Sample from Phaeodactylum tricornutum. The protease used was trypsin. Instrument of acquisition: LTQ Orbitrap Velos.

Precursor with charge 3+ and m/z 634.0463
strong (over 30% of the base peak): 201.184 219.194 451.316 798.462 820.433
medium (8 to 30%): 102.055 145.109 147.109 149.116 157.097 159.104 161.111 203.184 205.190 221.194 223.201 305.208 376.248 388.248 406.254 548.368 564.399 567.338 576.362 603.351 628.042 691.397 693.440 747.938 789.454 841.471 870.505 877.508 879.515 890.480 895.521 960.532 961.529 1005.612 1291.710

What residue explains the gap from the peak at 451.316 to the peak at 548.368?
Subtraction gives 97.052, which matches the residue mass of proline (P) (97.053).

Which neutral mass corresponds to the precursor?
With 1.00728 as the proton mass, (m/z − 1.00728) × 3 = 1899.117 Da.

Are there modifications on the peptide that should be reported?
Yes. On the peptide: an iTRAQ 8-plex tag on the N-terminus and an iTRAQ 8-plex tag on K12.

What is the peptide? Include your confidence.
1) (+304.21)-TLTFGAPGRFPK(+304.21) [very strong]

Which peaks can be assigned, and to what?
- 406.254: b1
- 451.316: y1
- 548.368: y2
- 567.338: y8^2+
- 603.351: b9^2+
- 628.042: parent-18^3+
- 691.397: y10^2+
- 747.938: y11^2+
- 877.508: b6-18
- 895.521: b6
- 1005.612: y6

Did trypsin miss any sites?
The number of missed sites is 1: after R9.